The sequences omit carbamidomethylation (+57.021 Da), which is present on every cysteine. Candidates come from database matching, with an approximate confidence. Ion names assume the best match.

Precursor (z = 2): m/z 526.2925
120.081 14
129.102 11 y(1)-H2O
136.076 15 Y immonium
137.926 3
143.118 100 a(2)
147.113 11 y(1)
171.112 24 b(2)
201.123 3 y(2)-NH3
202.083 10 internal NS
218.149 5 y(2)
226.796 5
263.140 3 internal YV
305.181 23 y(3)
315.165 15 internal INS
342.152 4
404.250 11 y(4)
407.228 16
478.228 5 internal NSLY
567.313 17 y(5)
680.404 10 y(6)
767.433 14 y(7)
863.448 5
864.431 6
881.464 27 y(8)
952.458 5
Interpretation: GINSLYVSAK
How sure: 0.99
Could also be: none close
Modifications: none
Chemical formula: C47H78N12O15
Calculated monoisotopic mass: 1050.5710 Da
Error: -0.5 ppm
Intensity explained: 84%
Bond coverage: 8 of 9
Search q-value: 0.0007
Protein match: Non-specific lipid-transfer protein (OLEA9_A034186, A0A8S0UVX9)
Location: 58-67
Observed mass: 1050.570 Da

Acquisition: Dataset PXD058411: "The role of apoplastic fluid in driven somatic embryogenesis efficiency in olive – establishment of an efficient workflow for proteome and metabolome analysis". The biological source of the sample is Olea europaea subsp. europaea. Digestion of the proteins employed trypsin. Measurements were performed with Orbitrap Exploris 240 as the instrument.